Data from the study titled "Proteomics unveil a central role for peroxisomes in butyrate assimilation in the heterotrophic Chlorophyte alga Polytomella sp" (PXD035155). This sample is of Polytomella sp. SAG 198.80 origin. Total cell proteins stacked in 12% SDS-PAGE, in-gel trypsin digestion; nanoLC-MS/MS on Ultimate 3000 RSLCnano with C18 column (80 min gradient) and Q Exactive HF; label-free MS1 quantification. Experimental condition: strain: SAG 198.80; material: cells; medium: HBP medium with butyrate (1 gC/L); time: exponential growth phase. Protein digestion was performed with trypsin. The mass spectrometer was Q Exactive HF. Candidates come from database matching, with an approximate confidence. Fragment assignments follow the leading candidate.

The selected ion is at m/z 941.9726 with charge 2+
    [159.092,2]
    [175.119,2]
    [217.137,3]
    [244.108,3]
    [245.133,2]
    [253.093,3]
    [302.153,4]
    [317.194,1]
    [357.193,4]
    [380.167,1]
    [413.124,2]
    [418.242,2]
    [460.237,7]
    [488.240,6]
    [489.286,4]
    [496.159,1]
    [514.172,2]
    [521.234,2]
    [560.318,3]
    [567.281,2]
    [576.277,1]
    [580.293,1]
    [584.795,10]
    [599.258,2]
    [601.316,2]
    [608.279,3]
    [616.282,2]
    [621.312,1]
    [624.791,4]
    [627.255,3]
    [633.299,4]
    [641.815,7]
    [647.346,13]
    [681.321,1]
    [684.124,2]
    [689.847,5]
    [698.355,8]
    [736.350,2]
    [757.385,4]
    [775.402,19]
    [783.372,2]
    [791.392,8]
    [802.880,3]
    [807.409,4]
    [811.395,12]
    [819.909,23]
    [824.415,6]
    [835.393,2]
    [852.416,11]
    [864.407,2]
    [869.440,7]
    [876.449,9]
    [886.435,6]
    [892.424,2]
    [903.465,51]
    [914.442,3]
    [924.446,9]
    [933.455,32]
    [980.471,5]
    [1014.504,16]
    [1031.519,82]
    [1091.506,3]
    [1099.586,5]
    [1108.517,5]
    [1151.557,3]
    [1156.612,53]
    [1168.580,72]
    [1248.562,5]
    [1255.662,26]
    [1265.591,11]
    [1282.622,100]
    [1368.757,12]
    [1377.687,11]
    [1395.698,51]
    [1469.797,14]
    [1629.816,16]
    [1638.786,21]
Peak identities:
* 159.092 = immonium W
* 175.119 = y1
* 217.137 = a2
* 244.108 = GW internal
* 245.133 = b2
* 302.153 = b3
* 317.194 = y3
* 357.193 = IGW internal
* 380.167 = NHQ internal
* 418.242 = y4
* 460.237 = a4
* 488.240 = b4
* 489.286 = y5
* 560.318 = y6
* 576.277 = y11-17^2+
* 584.795 = y11^2+
* 601.316 = b5
* 633.299 = y12-17^2+
* 641.815 = y12^2+
* 647.346 = y7
* 689.847 = y13-17^2+
* 698.355 = y13^2+
* 757.385 = y8-18
* 775.402 = y8
* 791.392 = y14^2+
* 811.395 = y15-17^2+
* 819.909 = y15^2+
* 835.393 = b7-17
* 852.416 = b7
* 876.449 = y16^2+
* 886.435 = y9-17
* 903.465 = y9
* 933.455 = precursor-17^2+
* 980.471 = b8
* 1014.504 = y10-17
* 1031.519 = y10
* 1091.506 = b9-17
* 1108.517 = b9
* 1151.557 = y11-17
* 1168.580 = y11
* 1265.591 = y12-17
* 1282.622 = y12
* 1377.687 = y13-18
* 1395.698 = y13
* 1638.786 = y15
Likeliest peptide: MIGWLNHQQQSAATAAR, very high, 99%
Calculated mass: 1881.9268 Da
Intensity explained: 76%
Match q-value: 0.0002
From protein: 2-isopropylmalate synthase (PPAR00522_LOCUS18002, A0A7S0VD69)
Location: 584-600
Residues the ladder does not order: none
Probable second peptide in the scan: DHC[Carbamidomethyl]TLVGGGANQEAILAR, charge 2, m/z 941.46; its peaks: b2 253.093, b3 413.124, b4 514.172, b5 627.255, y11 1099.586, y12 1156.612, y14 1368.757, y15 1469.797